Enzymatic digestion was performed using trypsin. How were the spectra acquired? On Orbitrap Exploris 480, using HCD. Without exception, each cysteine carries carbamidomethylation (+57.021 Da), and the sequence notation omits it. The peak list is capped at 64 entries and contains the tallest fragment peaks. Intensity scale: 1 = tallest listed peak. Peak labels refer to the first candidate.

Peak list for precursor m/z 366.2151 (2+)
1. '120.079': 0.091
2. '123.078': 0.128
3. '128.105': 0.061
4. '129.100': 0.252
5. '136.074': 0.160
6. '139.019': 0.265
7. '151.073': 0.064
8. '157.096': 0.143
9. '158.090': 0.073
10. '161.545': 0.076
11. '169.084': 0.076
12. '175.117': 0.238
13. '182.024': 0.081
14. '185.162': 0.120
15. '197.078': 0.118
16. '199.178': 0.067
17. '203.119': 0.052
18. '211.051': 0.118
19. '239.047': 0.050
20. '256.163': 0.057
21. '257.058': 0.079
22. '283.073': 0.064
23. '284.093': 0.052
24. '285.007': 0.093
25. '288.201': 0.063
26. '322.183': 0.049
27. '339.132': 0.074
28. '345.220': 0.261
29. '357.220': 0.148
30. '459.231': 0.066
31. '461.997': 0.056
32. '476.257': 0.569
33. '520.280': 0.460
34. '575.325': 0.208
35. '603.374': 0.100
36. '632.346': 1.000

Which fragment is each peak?
175.117: y_1
288.201: y_2
345.220: y_3
476.257: y_4
575.325: y_5
632.346: y_6
157.096: b_2
256.163: b_3
158.090: y_1-17
459.231: y_4-17
129.100: a_2

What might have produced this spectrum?
VGVMGIR (99%)

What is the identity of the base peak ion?
m/z 632.346 is y_6: the last 6 residues (GVMGIR), charge 1+.